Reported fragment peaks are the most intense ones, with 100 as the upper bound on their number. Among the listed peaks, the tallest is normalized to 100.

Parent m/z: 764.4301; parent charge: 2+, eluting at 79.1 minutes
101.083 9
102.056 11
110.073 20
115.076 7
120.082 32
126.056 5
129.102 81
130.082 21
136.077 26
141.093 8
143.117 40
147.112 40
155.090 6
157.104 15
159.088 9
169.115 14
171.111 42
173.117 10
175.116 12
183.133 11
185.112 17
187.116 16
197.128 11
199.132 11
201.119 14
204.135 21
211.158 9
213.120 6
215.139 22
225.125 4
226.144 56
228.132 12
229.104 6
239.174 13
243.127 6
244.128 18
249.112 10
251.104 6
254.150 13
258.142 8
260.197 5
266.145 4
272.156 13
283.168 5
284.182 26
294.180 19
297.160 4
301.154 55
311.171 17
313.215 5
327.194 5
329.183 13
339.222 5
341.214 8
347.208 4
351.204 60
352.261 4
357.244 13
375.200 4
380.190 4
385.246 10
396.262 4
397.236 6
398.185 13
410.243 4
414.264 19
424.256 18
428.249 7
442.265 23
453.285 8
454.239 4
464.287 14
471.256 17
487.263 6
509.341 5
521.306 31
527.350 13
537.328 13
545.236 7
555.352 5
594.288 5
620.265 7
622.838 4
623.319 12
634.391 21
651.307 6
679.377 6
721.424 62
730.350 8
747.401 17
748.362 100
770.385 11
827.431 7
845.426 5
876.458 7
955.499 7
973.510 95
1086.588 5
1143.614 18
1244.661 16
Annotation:
m/z 147.112: y1 +K
m/z 204.135: y2 +G
m/z 351.204: y3 +F
m/z 594.288: y6 +GGE
m/z 651.307: y7 +G
m/z 748.362: y8 +P
m/z 876.458: y9 +K
m/z 973.510: y10 +P
m/z 487.263: y10++
m/z 1086.588: y11 +L
m/z 1143.614: y12 +G
m/z 1244.661: y13 +T
m/z 622.838: y13++
m/z 679.377: y14++ +L
m/z 171.111: b2 +GI
m/z 385.246: b4 +LT
m/z 442.265: b5 +G
m/z 555.352: b6 +L
m/z 129.102: y1-H2O
m/z 730.350: y8-H2O
m/z 955.499: y10-H2O
m/z 424.256: b5-H2O
m/z 634.391: b7-H2O
m/z 143.117: a2
m/z 396.262: internal GLPK
m/z 545.236: internal PGGGEF
m/z 102.056: imm(E)
m/z 120.082: imm(F)
Top hit: GILTGLPKPGGGEFGK (confidence 99%)
PTMs: none; Molecular formula: C70H114N18O20; Bond coverage: 12 of 15; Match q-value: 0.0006; Observed mass: 1526.846 Da

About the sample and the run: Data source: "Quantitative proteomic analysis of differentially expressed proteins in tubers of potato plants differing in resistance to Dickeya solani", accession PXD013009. The sample analysed here came from Solanum tuberosum. Protein digestion was performed with trypsin. The data come from Q Exactive.